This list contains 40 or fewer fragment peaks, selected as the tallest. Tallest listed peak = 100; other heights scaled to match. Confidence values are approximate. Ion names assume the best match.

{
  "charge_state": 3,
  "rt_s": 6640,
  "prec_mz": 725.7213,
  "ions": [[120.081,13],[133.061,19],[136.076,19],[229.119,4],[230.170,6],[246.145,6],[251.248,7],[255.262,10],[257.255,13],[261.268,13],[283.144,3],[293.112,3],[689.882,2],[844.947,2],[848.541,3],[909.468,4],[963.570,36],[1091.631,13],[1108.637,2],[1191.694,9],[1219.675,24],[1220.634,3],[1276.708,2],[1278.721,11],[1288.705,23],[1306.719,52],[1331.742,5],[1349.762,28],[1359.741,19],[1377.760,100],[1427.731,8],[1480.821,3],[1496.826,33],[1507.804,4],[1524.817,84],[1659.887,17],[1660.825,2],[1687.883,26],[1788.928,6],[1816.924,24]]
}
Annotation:
mz,ion
120.081,immonium F
133.061,y1+
136.076,immonium Y
229.119,y2-NH3+
230.170,intact tag
246.145,y2+
293.112,int YE
848.541,b3+
963.570,b4+
1091.631,b5+
1191.694,a6+
1219.675,b6+
1278.721,a7+
1288.705,b7-H2O+
1306.719,b7+
1349.762,a8+
1359.741,b8-H2O+
1377.760,b8+
1496.826,a9+
1507.804,b9-NH3+
1524.817,b9+
1659.887,a10+
1687.883,b10+
1788.928,a11+
1816.924,b11+
Candidates:
- (+229.16)-FNK(+229.16)DQQSAFYEILN [almost certain]
Modifications: a TMT 6/10/11-plex tag on the N-terminus and a TMT 6/10/11-plex tag on K3 | Formula: C94[13C]8H153N21[15N]2O29 | Theoretical neutral mass: 2174.1414 Da | Mass error: +0.3 ppm | Share of listed intensity explained: 88% | Protein match: Immunoglobulin G-binding protein A (spa, P38507) | Location: 100-113 | Observed mass: 2174.142 Da | Cleavage: one end was not made by the enzyme | Residues the ladder does not order: F1-K3

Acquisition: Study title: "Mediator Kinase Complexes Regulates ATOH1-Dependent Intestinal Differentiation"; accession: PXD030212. The sample was sourced from Mus musculus. Sample conditions: material: small intestinal organoids. The protease here was trypsin. Spectra were acquired on Orbitrap Exploris 480.